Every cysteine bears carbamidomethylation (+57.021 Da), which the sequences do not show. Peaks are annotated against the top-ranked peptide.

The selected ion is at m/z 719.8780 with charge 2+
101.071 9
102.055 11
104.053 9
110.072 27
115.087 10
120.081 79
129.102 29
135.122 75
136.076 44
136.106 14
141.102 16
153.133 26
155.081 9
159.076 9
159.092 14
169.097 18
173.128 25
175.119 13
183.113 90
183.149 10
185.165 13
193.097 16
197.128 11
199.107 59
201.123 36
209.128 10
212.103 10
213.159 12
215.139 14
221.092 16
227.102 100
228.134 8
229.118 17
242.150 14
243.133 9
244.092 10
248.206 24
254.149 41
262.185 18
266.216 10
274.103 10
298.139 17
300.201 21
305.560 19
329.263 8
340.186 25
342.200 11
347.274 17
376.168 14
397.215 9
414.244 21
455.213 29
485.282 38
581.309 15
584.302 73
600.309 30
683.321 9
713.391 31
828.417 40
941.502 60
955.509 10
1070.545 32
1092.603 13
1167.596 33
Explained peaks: 102.055 (E immonium), 120.081 (F immonium), 135.122 (y1-H2O), 136.106 (y1-NH3), 141.102 (AP-CO internal), 153.133 (y1), 159.076 (SA internal), 169.097 (AP internal), 173.128 (a2), 183.113 (b2-H2O), 199.107 (PE-CO internal), 201.123 (b2), 215.139 (EL-CO internal), 227.102 (PE internal), 229.118 (LD internal), 243.133 (EL internal), 254.149 (b3-H2O), 298.139 (APE internal), 300.201 (y2), 340.186 (PEL internal), 342.200 (LDI internal), 397.215 (y3-NH3), 414.244 (y3), 455.213 (PELD internal), 485.282 (y4), 584.302 (y10(2+)), 600.309 (y5), 683.321 (PELDID internal), 713.391 (y6), 828.417 (y7), 941.502 (y8), 1070.545 (y9), 1167.596 (y10)
Sequences that fit: {"LSAPELDIDANFK[Label:13C(6)]": "near certain, 99%"}
Formula: C58[13C]6H101N15O22
Calculated mass: 1437.7447 Da
Explained intensity: 71%
Organism: Mus musculus
Neutral mass: 1437.741 Da
Order not fixed by the main ion series: L1-S2

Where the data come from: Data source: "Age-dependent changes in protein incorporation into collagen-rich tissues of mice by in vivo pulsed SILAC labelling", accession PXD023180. The specimen is from Mus musculus. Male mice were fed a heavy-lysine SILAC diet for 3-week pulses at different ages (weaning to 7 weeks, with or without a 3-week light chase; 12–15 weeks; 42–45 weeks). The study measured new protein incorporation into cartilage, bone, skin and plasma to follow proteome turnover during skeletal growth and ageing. The digestion used trypsin. Precursors were fragmented using HCD.